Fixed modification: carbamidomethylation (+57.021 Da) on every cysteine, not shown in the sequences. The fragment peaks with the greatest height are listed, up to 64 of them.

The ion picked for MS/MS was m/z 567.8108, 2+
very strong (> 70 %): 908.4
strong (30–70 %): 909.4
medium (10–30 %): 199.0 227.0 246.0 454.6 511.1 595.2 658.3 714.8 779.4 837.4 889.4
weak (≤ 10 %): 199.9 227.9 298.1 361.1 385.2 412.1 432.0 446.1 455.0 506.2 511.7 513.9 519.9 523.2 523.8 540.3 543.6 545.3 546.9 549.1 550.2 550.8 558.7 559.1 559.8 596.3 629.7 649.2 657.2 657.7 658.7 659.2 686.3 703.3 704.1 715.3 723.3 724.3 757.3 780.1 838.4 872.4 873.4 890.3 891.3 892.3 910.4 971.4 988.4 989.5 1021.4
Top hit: LLANQYADVK
Probability: 0.99
Other candidates: none close
Precursor mass error: -0.9 ppm; Explained intensity: 72%; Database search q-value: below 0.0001; Protein match: Amidophosphoribosyltransferase (purF, A0A179B7Z4); Measured neutral mass: 1133.607 Da
Fragment assignments: a2 199.0, b2 227.0, y2 246.0, b3 298.1, y3 361.1, b4 412.1, y4 432.0, y8(2+) 454.6, y9(2+) 511.1, b5-NH3 523.2, b5 540.3, precursor-H2O(2+) 558.7, y5 595.2, y5 13C 596.3, b6-NH3 686.3, b6 703.3, y6 723.3, y6 13C 724.3, b7-NH3 757.3, y7 837.4, y7 13C 838.4, b8-NH3 872.4, b8-NH3 13C 873.4, b8 889.4, y8 908.4, y8 13C 909.4, b9-NH3 971.4, b9 988.4, b9 13C 989.5, y9 1021.4

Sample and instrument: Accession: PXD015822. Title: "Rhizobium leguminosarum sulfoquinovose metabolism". In terms of species, the sample is from Rhizobium cf. leguminosarum. Recorded for this sample: material: whole cell lysate; treatment: sulfoquinovose. The peptides result from digestion with trypsin. Setup: LTQ Orbitrap Elite, CID. Fragment masses are of low resolution, good to about 0.5 m/z.